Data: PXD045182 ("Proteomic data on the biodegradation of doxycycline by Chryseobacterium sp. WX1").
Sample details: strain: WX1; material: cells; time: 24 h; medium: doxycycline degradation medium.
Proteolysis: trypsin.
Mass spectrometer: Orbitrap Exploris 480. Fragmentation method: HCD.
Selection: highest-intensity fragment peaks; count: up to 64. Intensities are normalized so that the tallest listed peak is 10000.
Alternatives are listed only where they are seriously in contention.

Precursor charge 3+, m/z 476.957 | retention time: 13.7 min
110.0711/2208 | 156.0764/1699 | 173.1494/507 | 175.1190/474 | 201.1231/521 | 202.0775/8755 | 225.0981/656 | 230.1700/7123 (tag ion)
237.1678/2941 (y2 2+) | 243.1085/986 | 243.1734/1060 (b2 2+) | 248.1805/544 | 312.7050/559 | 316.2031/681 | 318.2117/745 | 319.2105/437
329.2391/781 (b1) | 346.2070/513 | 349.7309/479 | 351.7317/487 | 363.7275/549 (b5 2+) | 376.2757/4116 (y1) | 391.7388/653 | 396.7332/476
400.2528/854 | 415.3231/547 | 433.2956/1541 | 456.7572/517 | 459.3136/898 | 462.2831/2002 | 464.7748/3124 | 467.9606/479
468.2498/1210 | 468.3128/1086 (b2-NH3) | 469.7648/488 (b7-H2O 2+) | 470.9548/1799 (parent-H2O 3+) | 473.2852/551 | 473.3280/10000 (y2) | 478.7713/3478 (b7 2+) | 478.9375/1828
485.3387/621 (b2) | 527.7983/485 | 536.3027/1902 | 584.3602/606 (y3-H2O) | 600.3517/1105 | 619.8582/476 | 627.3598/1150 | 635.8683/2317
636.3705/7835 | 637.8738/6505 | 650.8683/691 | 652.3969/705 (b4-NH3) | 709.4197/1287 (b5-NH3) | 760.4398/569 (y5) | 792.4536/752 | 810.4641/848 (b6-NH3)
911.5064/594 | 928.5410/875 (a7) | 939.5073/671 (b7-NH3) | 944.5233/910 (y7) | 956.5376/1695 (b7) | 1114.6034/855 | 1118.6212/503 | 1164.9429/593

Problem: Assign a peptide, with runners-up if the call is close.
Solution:
#1 (tmt)-VRPSGTEPK(tmt) 99%

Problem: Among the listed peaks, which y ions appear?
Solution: y1, y2, y5 and y7.